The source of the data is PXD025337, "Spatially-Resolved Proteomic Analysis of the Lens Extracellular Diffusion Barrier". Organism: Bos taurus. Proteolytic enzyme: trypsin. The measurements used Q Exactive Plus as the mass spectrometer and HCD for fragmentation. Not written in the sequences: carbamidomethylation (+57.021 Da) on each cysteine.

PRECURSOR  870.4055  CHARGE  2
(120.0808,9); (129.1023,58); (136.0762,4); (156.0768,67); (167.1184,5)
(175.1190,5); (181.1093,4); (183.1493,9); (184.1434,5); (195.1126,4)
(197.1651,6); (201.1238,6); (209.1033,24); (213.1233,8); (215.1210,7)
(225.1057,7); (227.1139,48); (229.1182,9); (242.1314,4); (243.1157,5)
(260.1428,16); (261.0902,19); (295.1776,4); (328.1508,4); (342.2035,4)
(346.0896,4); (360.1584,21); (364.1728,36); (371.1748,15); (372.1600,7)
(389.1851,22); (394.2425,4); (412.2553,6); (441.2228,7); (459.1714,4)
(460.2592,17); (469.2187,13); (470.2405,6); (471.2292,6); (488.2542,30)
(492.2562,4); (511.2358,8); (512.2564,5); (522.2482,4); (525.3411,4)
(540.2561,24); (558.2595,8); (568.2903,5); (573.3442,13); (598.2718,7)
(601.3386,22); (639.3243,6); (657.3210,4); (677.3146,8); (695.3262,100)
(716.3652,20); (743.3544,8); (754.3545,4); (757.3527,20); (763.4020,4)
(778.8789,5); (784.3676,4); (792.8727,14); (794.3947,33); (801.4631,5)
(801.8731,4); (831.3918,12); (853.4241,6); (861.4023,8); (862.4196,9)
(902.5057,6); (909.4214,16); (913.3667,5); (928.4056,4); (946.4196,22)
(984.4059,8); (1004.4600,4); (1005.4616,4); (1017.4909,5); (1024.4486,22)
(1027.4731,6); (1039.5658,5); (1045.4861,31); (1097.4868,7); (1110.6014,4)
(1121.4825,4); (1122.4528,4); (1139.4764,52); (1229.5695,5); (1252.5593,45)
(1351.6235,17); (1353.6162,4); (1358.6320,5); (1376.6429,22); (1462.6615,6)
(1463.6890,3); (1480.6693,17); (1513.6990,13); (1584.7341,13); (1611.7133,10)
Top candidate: KMEVIDDDVPSFHAH
Conf.: 0.99
Chemical formula: C76H114N20O25S
Calculated monoisotopic mass: 1738.7985 Da
Precursor mass error: -1.2 ppm
Bond coverage: 14 of 14
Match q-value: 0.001
Neutral mass: 1738.796 Da
Specificity: one end was not made by the enzyme
Residues the ladder does not order: none
Peaks accounted for:
120.0808,immonium F
156.0768,y1
201.1238,int(EV-CO)
209.1033,y2-H2O
227.1139,y2
229.1182,int(EV)
242.1314,b2-H2O
243.1157,b2-NH3
260.1428,b2
261.0902,int(ME)
342.2035,int(EVI)
346.0896,int(DDD)
360.1584,int(MEV)
364.1728,y3
371.1748,b3-H2O
372.1600,b3-NH3
389.1851,b3
459.1714,int(IDDD)
460.2592,a4
469.2187,int(PSFH)
470.2405,b4-H2O
471.2292,b4-NH3
488.2542,b4
511.2358,y4
540.2561,int(PSFHA)
573.3442,a5
598.2718,y5
601.3386,b5
677.3146,y6-H2O
695.3262,y6
716.3652,b6
757.3527,b13²⁺
792.8727,b14²⁺
794.3947,y7
831.3918,b7
861.4023,parent-H2O²⁺
909.4214,y8
928.4056,b8-H2O
946.4196,b8
1017.4909,a9
1024.4486,y9
1027.4731,b9-H2O
1045.4861,b9
1139.4764,y10
1229.5695,b11
1252.5593,y11
1351.6235,y12
1358.6320,b12-H2O
1376.6429,b12
1462.6615,y13-H2O
1480.6693,y13
1513.6990,b13
1584.7341,b14
1611.7133,y14